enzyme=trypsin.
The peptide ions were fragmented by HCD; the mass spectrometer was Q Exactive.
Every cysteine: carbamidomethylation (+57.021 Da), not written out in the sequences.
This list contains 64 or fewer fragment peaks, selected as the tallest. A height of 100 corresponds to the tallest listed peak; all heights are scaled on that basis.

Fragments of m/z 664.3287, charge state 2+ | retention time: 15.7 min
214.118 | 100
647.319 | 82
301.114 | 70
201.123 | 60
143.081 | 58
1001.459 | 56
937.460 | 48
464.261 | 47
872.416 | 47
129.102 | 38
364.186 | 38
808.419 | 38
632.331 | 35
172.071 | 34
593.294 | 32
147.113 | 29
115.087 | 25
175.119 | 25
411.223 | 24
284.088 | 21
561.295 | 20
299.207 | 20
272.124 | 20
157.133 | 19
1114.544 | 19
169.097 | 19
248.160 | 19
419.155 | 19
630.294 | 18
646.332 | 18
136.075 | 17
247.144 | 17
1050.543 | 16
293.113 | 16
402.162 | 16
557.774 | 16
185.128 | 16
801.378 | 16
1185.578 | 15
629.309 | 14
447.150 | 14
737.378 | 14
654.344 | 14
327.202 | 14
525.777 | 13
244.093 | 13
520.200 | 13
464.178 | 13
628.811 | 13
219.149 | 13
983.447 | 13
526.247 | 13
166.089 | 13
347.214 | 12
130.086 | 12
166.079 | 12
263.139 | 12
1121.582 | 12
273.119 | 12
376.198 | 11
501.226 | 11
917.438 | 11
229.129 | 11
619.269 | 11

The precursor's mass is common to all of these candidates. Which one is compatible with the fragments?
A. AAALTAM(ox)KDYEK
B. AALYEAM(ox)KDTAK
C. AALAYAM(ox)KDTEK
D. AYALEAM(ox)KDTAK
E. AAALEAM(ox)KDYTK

Option E, AAALEAM(ox)KDYTK.

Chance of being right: 0.99
Peak annotations: 115.09 (a2), 129.10 (y1-H2O), 130.09 (y1-NH3), 136.08 (immonium Y), 143.08 (b2), 147.11 (y1), 214.12 (b3), 248.16 (y2), 299.21 (a4), 327.20 (b4), 411.22 (y3), 525.78 (y9-CH4SO^2), 526.25 (y4), 557.77 (y9^2), 561.30 (y10-CH4SO^2), 593.29 (y10^2), 628.81 (y11^2), 629.31 (y11^2 M+1), 632.33 (parent-CH4SO^2), 654.34 (y5), 737.38 (y6-CH4SO), 801.38 (y6), 808.42 (y7-CH4SO), 872.42 (y7), 917.44 (b9), 937.46 (y8-CH4SO), 983.45 (y8-H2O), 1001.46 (y8), 1050.54 (y9-CH4SO), 1114.54 (y9), 1121.58 (y10-CH4SO), 1185.58 (y10)